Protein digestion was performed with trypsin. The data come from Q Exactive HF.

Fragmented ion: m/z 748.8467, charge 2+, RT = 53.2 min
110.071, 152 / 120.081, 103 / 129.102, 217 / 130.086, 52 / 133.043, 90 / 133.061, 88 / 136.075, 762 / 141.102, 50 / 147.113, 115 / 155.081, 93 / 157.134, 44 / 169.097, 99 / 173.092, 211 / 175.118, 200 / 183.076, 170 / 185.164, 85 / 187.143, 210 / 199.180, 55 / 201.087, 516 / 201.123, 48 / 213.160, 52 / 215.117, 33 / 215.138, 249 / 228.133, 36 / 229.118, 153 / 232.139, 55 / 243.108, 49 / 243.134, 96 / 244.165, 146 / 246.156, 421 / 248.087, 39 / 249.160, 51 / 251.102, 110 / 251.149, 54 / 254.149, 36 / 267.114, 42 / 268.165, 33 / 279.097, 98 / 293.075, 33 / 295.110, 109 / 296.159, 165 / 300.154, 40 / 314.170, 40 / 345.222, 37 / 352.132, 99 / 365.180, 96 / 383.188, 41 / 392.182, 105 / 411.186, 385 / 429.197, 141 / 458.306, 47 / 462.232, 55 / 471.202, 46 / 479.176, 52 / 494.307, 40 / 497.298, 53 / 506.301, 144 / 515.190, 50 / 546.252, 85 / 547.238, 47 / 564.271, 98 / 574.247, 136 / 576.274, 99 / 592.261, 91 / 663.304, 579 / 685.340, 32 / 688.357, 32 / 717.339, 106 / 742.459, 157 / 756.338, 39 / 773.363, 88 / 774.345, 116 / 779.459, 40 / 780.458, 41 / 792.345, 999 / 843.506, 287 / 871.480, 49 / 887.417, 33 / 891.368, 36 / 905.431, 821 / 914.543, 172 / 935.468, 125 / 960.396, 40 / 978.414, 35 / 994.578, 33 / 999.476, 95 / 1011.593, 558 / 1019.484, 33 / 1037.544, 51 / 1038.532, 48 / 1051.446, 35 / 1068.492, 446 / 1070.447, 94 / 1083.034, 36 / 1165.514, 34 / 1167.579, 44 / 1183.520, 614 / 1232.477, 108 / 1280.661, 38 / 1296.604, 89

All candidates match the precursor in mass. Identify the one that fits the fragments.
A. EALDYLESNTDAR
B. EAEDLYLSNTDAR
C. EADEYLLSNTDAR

Candidate A.

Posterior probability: 99%
Peak annotations: 136.08 is imm Y, 173.09 is a2, 175.12 is y1, 183.08 is b2-H2O, 201.09 is b2, 201.12 is LD-CO internal, 215.14 is LE-CO internal, 229.12 is LD internal, 243.13 is LE internal, 246.16 is y2, 251.10 is DY-CO internal, 279.10 is DY internal, 296.16 is b3-H2O, 300.15 is ALD internal, 314.17 is b3, 392.18 is LDY internal, 411.19 is b4-H2O, 429.20 is b4, 462.23 is y4, 574.25 is b5-H2O, 576.27 is y5, 592.26 is b5, 663.30 is y6, 792.35 is y7, 887.42 is y8-H2O, 905.43 is y8, 1068.49 is y9, 1165.51 is y10-H2O, 1183.52 is y10, 1296.60 is y11